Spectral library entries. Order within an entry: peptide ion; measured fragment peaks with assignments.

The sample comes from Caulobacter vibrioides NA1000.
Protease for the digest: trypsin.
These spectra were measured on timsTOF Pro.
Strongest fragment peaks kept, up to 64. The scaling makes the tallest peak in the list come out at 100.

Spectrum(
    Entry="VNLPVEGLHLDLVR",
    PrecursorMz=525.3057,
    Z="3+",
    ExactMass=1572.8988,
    ions=[(197.09,5,"b2-NH3+"),(265.63,5),(286.14,4),(299.20,4),(325.19,8,"int. NLP"),(326.17,31,"int. PVE"),(353.18,5),(356.19,5),(377.23,11),(377.74,10),(383.19,15,"int. PVEG"),(387.27,36,"y3+"),(407.23,5,"b4-NH3+"),(410.23,5),(411.26,5),(416.58,7,"y11+++"),(416.91,13),(419.20,4),(437.21,4,"int. EGLH"),(444.26,4),(461.77,6),(461.78,5,"y8++"),(462.28,9),(495.77,6),(496.28,4,"int. PVEGL"),(497.28,5),(502.30,26,"y4+"),(502.31,7),(508.29,9),(517.29,10,"y9-H2O++"),(517.80,4),(518.30,18),(522.30,7),(527.27,19),(527.31,4),(550.30,6),(557.82,6),(577.84,5),(580.83,4),(581.83,5),(594.34,6),(615.39,18,"y5+"),(616.38,12),(616.86,5),(624.36,100,"y11++"),(624.40,4),(625.88,6),(627.36,6),(665.33,4),(680.91,11,"y12++"),(682.41,5),(686.39,5),(720.62,4),(729.42,6,"y13-NH3++"),(752.41,8),(752.44,32,"y6+"),(754.40,6),(754.45,8),(861.45,9),(922.54,48,"y8+"),(1033.57,6,"y9-H2O+"),(1051.58,55,"y9+"),(1052.62,8),(1150.66,54,"y10+")]
)
Estimated confidence: very strong